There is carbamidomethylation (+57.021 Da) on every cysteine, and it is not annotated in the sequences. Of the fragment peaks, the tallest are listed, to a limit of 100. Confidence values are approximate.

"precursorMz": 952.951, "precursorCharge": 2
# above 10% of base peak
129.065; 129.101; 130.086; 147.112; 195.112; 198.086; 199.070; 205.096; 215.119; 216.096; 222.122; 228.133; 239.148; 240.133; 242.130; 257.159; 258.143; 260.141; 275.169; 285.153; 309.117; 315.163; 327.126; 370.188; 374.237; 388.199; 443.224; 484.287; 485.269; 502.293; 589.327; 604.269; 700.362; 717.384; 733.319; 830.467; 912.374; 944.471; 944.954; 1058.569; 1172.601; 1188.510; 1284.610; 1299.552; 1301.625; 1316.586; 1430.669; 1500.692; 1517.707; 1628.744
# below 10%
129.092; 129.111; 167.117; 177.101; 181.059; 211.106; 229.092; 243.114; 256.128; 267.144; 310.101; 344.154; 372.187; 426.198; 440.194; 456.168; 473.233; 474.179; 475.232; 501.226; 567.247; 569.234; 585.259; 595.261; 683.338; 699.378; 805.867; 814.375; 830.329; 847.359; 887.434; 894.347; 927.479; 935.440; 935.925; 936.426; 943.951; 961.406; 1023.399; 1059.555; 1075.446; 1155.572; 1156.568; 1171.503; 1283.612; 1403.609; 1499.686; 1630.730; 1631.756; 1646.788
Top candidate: MKQSEENNNLQSQVQK
Conf.: almost certain, 99%
PTMs: none; Cleavages seen: 15 of 15; Source protein: Retrotransposon-derived protein PEG10 (PEG10, Q86TG7); Location: 21-36; Residues whose order the peaks leave open: none
Fragment assignments: {"129.101": "y1-H2O", "589.327": "y5", "258.143": "y2-NH3", "260.141": "b2", "388.199": "b3", "374.237": "y3", "257.159": "y2-H2O", "275.169": "y2", "717.384": "y6", "1172.601": "y10", "216.096": "internal QS", "1301.625": "y11", "1517.707": "y13", "700.362": "y6-NH3", "830.467": "y7", "1058.569": "y9", "242.130": "b2-H2O", "228.133": "internal NL", "502.293": "y4", "485.269": "y4-NH3", "1316.586": "b11", "604.269": "b5", "147.112": "y1", "1430.669": "y12", "1500.692": "y13-NH3", "370.188": "b3-H2O", "1299.552": "b11-NH3", "1284.610": "y11-NH3", "733.319": "b6", "130.086": "y1-NH3", "484.287": "y4-H2O", "315.163": "internal SQV", "443.224": "internal NLQS", "1628.744": "y14-NH3", "1188.510": "b10", "198.086": "internal QS-H2O", "1075.446": "b9", "229.092": "internal NN", "961.406": "b8", "943.951": "parent-H2O++", "1630.730": "b14", "475.232": "b4", "887.434": "y15++", "1171.503": "b10-NH3", "699.378": "y6-H2O", "243.114": "b2-NH3", "847.359": "b7", "1403.609": "b12", "1156.568": "y10-NH3 isotope", "344.154": "internal QSQ", "473.233": "internal KQSE", "1155.572": "y10-NH3", "830.329": "b7-NH3", "927.479": "y8-NH3", "814.375": "y14-H2O++", "1499.686": "y13-H2O", "1283.612": "y11-H2O", "474.179": "internal QSEE"}

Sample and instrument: The sample under study is from Homo sapiens. Acquired with HCD fragmentation.